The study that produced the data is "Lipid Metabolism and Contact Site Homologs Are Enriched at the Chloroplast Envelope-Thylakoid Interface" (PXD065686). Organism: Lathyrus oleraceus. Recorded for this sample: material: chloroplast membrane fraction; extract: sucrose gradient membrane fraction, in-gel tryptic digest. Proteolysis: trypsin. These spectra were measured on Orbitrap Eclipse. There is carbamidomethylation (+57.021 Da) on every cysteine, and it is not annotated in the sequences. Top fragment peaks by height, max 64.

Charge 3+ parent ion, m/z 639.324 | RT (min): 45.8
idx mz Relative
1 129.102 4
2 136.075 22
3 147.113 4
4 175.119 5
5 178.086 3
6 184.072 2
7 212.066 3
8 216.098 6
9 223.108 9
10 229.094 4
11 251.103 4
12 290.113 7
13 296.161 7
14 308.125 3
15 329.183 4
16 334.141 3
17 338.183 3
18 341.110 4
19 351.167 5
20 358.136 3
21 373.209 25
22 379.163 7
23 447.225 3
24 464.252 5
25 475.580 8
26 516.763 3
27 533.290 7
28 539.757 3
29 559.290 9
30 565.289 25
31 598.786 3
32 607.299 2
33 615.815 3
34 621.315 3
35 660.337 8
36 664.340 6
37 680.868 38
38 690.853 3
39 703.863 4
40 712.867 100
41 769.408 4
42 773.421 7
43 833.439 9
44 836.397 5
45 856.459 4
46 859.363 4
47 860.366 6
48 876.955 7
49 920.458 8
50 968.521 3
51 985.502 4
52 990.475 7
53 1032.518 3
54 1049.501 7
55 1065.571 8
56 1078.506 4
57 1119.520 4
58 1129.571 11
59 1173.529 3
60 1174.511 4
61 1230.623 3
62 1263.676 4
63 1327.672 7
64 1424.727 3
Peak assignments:
y1 175.119
y8 1032.518
y8^2 516.763
y9 1129.571
y9^2 565.289
y10 1230.623
y10^2 615.815
y11 1327.672
y11^2 664.340
y12 1424.727
y12^2 712.867
y13^2 769.408
y15^2 833.439
y16^2 876.955
b2 251.103
b3 308.125
b4 379.163
y8-CH4SO 968.521
y9-CH4SO 1065.571
y9-CH4SO^2 533.290
y10-NH3^2 607.299
y11-CH4SO 1263.676
y12-CH4SO^2 680.868
y12-H2O^2 703.863
b3-H2O 290.113
a2 223.108
a4 351.167
internal-SGA 216.098
internal-PPT 296.161
internal-SGAL 329.183
Imm-Y 136.075
Peptide call: YSGALPPTPPKEQLM(ox)DR
Confidence: almost certain
Mods: oxidation on M15 | Formula: C84H134N22O27S | Share of listed intensity explained: 67% | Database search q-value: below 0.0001 | From protein: Rieske domain-containing protein (KIW84_071846, A0A9D4VJC8) | Precursor neutral mass: 1914.950 Da
Further peaks fit a co-eluting peptide: NNEM(ox)LTWPEK (2+, m/z 639.30): y1 147.113, b2 229.094, b3 358.136, y3 373.209, y4 559.290, y5 660.337, y6 773.421, y7 920.458, y8 1049.501